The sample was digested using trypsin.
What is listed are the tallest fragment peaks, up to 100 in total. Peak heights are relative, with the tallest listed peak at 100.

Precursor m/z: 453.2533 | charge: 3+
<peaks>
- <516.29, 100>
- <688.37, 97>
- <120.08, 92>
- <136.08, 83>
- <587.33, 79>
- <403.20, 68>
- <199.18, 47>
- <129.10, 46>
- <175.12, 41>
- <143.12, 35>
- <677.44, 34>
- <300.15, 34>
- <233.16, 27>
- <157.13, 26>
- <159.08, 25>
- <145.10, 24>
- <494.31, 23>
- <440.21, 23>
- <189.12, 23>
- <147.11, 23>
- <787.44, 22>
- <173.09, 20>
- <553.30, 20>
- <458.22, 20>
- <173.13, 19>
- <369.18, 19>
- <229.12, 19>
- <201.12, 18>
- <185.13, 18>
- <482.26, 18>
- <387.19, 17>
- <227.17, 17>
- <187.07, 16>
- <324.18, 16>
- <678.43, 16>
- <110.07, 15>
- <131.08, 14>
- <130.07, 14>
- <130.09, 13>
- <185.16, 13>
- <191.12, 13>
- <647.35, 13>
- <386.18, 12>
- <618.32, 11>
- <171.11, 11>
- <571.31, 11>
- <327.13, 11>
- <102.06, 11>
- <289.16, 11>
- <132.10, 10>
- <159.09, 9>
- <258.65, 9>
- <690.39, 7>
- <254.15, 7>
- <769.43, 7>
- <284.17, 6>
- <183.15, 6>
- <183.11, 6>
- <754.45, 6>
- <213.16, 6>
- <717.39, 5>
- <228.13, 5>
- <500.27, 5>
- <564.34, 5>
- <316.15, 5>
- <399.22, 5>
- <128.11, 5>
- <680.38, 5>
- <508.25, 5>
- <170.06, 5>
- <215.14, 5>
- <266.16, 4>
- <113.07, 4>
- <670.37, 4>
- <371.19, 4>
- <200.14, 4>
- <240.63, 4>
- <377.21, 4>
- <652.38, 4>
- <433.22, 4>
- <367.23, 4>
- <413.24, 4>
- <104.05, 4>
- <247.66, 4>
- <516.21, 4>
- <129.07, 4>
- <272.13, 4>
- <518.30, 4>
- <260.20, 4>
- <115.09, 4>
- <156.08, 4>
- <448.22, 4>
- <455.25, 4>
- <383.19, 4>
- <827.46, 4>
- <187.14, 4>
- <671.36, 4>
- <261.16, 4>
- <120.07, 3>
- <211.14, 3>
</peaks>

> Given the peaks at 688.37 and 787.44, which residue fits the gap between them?
The peaks are 99.07 apart, matching valine (V) with residue mass 99.07.

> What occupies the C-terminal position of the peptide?
Residue: arginine (R).

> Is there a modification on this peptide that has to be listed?
Nope.

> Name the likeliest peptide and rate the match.
ASIDALVTAINNR
Probability: 99%
Not ruled out: none found

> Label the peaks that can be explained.
131.08 = a(2)+ | 159.08 = b(2)+ | 175.12 = y(1)+ | 254.15 = b(3)-H2O+ | 258.65 = y(4)++ | 272.13 = y(2)-NH3+ | 289.16 = y(2)+ | 300.15 = internal IDA | 316.15 = internal SID | 369.18 = b(4)-H2O+ | 386.18 = y(3)-NH3+ | 387.19 = b(4)+ | 399.22 = internal DALV | 403.20 = y(3)+ | 413.24 = internal IDAL | 440.21 = b(5)-H2O+ | 458.22 = b(5)+ | 516.29 = y(4)+ | 553.30 = b(6)-H2O+ | 571.31 = b(6)+ | 587.33 = y(5)+ | 688.37 = y(6)+ | 769.43 = y(7)-H2O+ | 787.44 = y(7)+

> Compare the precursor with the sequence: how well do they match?
Error in ppm: +1.4 (calculated m/z 453.2527).

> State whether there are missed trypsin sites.
Zero missed sites.

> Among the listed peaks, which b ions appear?
b2, b4, b5 and b6.